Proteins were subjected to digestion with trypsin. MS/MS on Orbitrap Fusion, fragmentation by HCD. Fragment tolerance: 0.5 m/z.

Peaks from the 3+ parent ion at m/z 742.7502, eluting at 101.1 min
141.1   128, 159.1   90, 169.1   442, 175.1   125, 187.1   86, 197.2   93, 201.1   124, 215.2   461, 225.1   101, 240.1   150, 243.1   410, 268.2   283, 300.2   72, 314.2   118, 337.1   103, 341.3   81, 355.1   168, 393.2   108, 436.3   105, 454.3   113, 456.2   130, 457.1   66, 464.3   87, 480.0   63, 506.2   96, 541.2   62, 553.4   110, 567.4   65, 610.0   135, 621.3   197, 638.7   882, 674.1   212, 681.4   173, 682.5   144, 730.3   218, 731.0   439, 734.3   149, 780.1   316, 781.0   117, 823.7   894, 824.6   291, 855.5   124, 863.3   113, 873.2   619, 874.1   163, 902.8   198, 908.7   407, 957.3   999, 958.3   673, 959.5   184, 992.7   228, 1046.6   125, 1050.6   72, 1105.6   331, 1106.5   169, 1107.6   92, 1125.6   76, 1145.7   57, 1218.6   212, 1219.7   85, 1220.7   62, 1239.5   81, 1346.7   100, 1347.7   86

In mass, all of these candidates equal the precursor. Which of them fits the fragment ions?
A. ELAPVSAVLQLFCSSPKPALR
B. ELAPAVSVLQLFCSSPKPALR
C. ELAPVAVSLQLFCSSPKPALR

B
The b and y ion matches total 20 for A, 22 for B and 20 for C.

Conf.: almost certain
Peak identities:
y1	175.1
a2	215.2
b2-H2O	225.1
b2	243.1
b3	314.2
y3-H2O or y6++	341.3
b4-H2O	393.2
a5	454.3
y4	456.2
b5-H2O	464.3
y9++	480.0
y10++	553.4
y5-NH3	567.4
y11++	610.0
y18+++	638.7
y12++	674.1
y6	681.4
y13++ or b14++	730.3
y14++	780.1
y15++	823.7
y8	855.5
y16++	873.2
y17++	908.7
y18++	957.3
y19++	992.7
y10	1105.6
y10 isotope	1106.5
y11	1218.6
y11 isotope	1219.7
y12	1346.7
y12 isotope	1347.7